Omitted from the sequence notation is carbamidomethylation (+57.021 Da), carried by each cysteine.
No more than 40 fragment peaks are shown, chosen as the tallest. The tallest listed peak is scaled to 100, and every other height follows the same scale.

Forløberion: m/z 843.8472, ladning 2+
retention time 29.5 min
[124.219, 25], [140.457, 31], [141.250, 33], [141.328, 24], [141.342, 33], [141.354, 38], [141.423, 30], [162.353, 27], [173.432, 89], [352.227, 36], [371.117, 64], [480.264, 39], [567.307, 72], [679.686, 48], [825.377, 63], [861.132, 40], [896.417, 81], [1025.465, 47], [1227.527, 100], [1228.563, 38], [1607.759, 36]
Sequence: ESDGASDEAEESGSQGK[Label:2H(4)]
Assignment confidence: 90%
Not ruled out: n/a
Modified residues: a SILAC label on K17; Formula: C63H95[2H]4N19O35; Share of listed intensity explained: 47%; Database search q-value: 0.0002; Protein match: Protein phosphatase 1B (PPM1B, O75688); Position in protein: 375-391; Measured neutral mass: 1685.680 Da; Residues the ladder does not order: E1-A5, S6-D7, G13-K17
Matched peaks: [(371.12, "b4-H2O"), (480.26, "y5"), (567.31, "y6"), (825.38, "y8"), (896.42, "y9"), (1025.47, "y10"), (1227.53, "y12")]

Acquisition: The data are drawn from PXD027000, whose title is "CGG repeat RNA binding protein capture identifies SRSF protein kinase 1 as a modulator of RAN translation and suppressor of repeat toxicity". The sample comes from Homo sapiens. Triplex SILAC HEK293T, PP7-tagged RNA baits captured with PCP-3xFLAG on M2 FLAG beads; on-bead DTT reduction and trypsin digestion; 50 cm PepMap C18 nano-LC, 180 min gradient; Orbitrap Fusion. Recorded for this sample: strain: HEK293T; material: cells; extract: FLAG pull-down of PP7-tagged RNA. Protease used: trypsin. Instrument: Orbitrap Fusion; fragmentation: HCD.